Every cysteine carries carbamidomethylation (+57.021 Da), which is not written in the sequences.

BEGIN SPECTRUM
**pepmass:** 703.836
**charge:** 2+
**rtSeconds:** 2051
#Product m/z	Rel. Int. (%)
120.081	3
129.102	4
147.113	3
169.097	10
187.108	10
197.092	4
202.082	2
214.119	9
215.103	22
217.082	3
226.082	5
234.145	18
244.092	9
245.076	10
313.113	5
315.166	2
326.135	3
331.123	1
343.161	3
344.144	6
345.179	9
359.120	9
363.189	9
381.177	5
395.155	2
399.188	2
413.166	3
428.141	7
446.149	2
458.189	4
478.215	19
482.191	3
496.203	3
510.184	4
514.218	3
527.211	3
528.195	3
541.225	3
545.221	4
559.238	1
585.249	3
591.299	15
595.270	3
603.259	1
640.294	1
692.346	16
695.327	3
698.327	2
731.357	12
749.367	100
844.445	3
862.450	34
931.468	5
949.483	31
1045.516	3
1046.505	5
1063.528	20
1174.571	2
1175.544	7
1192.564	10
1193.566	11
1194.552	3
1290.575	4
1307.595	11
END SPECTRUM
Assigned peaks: 129.102 = y1-H2O; 147.113 = y1; 187.108 = a2; 197.092 = b2-H2O; 202.082 = NS internal; 215.103 = b2; 217.082 = ES internal; 226.082 = EN-H2O internal; 234.145 = y2; 244.092 = EN internal; 245.076 = N[+0.9840]E internal; 313.113 = ENS-H2O internal; 315.166 = NSL internal; 326.135 = b3-H2O; 331.123 = ENS internal; 344.144 = b3; 345.179 = y3-H2O; 359.120 = N[+0.9840]EN internal; 363.189 = y3; 446.149 = N[+0.9840]ENS internal; 458.189 = b4; 478.215 = y4; 527.211 = b5-H2O; 528.195 = b5-NH3; 545.221 = b5; 591.299 = y5; 640.294 = b6-H2O; 692.346 = y6; 695.327 = parent-NH3++; 731.357 = y7-H2O; 749.367 = y7; 844.445 = y8-H2O; 862.450 = y8; 931.468 = y9-H2O; 949.483 = y9; 1045.516 = y10-H2O; 1046.505 = y10-NH3; 1063.528 = y10; 1175.544 = y11-NH3; 1192.564 = y11; 1193.566 = y11 isotope; 1290.575 = y12-NH3; 1307.595 = y12
Likeliest peptide: VN[+0.9840]ENSLGTLDESK
Estimated confidence: 99%
Mods: deamidation on N2
Formula: C57H95N15O26
Theoretical neutral mass: 1405.6573 Da
Explained intensity: 86%
Bond coverage: 12 of 12

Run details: The sample was prepared from Homo sapiens. Protein digestion was performed with trypsin. Fragmentation type: HCD.